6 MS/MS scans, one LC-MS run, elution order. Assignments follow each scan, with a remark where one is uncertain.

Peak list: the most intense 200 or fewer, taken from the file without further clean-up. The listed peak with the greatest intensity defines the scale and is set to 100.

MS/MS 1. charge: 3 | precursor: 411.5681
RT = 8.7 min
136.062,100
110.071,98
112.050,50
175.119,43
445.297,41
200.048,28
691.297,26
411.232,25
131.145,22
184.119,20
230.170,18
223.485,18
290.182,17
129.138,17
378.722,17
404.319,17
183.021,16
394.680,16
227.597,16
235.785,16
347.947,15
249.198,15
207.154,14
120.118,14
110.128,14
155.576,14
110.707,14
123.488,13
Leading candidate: no confident match

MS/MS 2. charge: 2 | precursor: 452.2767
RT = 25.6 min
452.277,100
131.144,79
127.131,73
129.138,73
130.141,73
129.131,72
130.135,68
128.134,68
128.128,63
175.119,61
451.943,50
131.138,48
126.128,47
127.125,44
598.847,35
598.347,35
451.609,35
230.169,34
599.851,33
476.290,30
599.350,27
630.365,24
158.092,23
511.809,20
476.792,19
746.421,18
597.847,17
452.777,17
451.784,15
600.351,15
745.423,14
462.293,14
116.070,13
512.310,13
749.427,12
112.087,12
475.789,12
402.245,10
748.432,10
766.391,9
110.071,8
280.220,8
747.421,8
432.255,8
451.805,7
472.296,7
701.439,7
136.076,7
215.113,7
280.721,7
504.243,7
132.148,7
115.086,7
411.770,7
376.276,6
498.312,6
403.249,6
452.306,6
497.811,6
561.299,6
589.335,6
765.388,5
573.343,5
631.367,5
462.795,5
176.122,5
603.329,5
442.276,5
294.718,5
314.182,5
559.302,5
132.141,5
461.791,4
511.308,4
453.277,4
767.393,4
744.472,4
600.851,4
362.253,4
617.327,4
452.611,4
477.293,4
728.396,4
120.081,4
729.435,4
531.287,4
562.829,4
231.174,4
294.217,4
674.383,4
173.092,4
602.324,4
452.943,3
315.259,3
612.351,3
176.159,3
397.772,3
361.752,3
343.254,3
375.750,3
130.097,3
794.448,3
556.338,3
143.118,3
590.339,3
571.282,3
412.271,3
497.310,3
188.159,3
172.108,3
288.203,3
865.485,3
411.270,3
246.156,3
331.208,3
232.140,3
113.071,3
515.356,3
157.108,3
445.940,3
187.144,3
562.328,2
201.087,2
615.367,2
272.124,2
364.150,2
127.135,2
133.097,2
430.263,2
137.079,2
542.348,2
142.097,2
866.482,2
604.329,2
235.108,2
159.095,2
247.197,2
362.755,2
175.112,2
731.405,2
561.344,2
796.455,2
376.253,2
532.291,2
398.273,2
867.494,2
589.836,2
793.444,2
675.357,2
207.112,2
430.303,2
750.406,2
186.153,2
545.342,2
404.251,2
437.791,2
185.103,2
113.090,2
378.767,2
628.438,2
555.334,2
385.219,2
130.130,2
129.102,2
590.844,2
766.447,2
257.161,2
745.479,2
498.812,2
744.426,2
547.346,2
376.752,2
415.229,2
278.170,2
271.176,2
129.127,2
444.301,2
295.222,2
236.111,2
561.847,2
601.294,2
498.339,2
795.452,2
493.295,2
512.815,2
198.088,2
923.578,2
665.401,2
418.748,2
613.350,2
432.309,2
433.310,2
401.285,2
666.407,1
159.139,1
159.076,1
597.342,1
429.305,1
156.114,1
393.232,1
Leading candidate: no peptide assigned
Part of the spectrum fits: (tmt)-K(tmt)YAEAVGR (3+), giving y1 (175.119) | y2 (232.140) | y3 (331.208) | y4 (402.245) | y5 (531.287) | y6 (602.324) | y7 (765.388)

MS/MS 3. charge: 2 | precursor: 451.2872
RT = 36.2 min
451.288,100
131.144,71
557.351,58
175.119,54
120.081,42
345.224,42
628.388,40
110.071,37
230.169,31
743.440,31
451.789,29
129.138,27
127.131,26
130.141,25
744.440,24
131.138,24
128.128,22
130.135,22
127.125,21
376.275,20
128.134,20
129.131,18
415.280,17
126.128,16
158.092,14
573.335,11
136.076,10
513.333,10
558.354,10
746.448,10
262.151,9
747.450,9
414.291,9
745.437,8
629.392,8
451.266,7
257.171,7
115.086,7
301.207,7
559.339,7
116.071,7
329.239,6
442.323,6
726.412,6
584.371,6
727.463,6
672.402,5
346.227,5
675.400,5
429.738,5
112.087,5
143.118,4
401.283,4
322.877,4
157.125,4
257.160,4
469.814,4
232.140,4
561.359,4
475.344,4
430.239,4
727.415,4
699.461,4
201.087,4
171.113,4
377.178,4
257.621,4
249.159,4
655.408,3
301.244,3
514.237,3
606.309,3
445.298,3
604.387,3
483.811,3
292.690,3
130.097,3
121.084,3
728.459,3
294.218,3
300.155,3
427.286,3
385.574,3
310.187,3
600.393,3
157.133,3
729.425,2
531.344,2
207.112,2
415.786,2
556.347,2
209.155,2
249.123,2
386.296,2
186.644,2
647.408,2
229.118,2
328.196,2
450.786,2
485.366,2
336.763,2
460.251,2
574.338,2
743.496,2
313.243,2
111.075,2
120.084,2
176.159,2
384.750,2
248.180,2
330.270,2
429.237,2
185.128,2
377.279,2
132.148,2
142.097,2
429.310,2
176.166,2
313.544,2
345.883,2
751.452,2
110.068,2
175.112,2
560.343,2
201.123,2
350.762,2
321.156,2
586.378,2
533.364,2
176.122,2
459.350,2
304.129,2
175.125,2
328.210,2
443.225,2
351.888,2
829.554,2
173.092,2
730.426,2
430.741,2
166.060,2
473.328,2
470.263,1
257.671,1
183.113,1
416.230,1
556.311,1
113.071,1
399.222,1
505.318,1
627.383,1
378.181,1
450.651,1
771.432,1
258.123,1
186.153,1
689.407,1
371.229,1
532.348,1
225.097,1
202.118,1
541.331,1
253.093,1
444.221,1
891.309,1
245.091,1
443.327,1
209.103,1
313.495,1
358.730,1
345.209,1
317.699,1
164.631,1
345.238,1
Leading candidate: not identified

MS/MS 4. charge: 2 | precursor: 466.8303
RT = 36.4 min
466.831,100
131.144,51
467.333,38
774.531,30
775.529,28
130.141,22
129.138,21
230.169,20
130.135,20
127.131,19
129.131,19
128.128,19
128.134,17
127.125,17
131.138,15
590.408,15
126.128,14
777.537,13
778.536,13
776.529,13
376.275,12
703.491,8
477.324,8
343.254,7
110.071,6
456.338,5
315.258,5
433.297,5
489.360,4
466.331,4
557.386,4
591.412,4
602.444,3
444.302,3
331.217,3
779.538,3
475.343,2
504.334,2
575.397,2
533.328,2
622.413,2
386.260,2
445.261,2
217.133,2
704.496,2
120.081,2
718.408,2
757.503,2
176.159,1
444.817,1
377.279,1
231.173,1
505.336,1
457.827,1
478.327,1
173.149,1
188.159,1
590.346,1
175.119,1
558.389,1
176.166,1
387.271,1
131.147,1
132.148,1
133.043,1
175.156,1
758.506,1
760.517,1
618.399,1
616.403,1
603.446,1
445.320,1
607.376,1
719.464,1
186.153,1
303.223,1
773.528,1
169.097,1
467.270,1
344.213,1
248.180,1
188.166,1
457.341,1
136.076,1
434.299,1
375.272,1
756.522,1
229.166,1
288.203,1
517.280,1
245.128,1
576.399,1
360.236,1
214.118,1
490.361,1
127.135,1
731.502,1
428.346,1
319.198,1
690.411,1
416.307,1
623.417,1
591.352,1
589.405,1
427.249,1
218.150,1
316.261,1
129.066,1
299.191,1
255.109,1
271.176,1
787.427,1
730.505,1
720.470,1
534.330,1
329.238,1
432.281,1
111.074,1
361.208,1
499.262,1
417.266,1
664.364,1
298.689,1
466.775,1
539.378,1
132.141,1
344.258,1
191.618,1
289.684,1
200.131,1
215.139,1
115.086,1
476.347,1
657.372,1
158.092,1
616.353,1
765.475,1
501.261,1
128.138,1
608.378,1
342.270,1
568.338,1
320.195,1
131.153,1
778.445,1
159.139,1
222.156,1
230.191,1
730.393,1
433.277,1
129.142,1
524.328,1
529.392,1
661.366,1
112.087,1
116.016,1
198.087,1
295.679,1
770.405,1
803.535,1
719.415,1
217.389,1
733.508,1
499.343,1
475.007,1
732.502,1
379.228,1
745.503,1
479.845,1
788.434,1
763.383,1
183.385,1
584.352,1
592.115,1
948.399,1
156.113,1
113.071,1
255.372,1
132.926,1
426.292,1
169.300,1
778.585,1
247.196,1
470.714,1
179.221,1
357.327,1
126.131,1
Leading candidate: unknown

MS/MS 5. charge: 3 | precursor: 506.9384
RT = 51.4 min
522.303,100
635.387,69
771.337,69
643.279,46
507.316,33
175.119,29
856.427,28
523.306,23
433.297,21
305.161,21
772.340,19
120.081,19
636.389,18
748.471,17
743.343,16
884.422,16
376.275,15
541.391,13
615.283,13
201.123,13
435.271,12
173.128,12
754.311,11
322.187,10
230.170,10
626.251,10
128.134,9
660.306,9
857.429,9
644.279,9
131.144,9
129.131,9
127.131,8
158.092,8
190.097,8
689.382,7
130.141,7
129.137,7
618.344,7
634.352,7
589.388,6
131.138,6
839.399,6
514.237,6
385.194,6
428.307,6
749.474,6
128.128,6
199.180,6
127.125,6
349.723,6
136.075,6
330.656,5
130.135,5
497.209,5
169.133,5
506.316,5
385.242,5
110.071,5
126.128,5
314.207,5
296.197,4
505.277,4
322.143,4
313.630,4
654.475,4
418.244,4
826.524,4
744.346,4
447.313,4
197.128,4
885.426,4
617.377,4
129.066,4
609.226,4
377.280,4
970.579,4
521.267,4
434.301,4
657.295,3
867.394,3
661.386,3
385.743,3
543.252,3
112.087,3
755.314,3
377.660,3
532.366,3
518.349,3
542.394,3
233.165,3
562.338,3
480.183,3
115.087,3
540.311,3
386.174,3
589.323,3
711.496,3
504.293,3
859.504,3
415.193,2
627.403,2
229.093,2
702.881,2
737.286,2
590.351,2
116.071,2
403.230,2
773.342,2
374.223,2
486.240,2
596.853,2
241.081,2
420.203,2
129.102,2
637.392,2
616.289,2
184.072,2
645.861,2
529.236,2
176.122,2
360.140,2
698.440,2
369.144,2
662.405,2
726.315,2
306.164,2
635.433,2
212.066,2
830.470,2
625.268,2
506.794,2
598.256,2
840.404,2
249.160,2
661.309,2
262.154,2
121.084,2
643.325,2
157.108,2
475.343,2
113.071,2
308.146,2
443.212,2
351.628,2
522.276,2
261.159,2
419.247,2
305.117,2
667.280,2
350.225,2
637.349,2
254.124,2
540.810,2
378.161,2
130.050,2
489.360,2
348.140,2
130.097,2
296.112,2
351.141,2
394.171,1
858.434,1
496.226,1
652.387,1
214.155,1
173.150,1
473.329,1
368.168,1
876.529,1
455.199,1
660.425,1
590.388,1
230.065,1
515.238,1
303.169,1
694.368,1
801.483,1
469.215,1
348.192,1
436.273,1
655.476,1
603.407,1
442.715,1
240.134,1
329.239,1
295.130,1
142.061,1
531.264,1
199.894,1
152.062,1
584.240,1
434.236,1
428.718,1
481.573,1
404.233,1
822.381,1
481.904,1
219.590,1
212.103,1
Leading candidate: unassigned

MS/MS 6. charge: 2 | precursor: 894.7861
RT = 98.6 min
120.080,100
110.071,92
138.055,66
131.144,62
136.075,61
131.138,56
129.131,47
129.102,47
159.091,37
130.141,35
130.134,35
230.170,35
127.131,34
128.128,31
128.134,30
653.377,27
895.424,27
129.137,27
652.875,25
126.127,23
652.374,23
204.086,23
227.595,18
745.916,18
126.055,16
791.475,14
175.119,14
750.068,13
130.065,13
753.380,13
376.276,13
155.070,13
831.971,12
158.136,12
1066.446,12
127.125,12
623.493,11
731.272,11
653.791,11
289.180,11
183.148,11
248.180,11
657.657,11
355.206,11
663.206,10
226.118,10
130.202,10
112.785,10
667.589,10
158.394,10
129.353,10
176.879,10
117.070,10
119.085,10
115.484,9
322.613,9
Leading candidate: no peptide assigned

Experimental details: Taxon: Mus musculus. Proteins were cut into peptides with trypsin. Spectra were acquired by HCD fragmentation; the instrument was Orbitrap Exploris 240.